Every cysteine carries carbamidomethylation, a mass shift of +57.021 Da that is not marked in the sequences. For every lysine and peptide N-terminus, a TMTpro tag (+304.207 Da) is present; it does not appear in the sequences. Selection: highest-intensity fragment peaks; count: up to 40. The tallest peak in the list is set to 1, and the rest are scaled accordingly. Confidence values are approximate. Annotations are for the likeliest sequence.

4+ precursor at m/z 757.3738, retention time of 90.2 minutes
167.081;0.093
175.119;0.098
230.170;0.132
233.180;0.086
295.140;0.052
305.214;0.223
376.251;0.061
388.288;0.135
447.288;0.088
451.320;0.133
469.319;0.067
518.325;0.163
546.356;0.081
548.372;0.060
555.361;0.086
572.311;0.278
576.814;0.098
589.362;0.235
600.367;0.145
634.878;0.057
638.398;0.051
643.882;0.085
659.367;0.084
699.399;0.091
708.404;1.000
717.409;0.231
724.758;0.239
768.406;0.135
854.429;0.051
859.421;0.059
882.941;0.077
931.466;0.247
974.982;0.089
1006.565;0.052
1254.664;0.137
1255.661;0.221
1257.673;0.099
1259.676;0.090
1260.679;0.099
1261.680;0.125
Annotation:
y1 175.119
intact tag 305.214
b1 376.251
b2 447.288
b3 518.325
b4 589.362
y15^2 768.406
y17^2 854.429
y18^2 882.941
y19^2 931.466
y20^2 974.982
Call: AAAAPGAS(ph)PSPGGDAAWSEAGPGPRPLAR (prob. 0.80); alternatively AAAAPGASPS(ph)PGGDAAWSEAGPGPRPLAR (prob. 0.10)
Protein: DNA mismatch repair protein Msh6 (MSH6, P52701); Protein's organism: Homo sapiens; Neutral mass: 3025.466 Da

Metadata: Source species: Homo sapiens. The sample: material: cortical organoids. The protein sample was treated with trypsin for digestion. Acquisition: HCD on Orbitrap Fusion Lumos.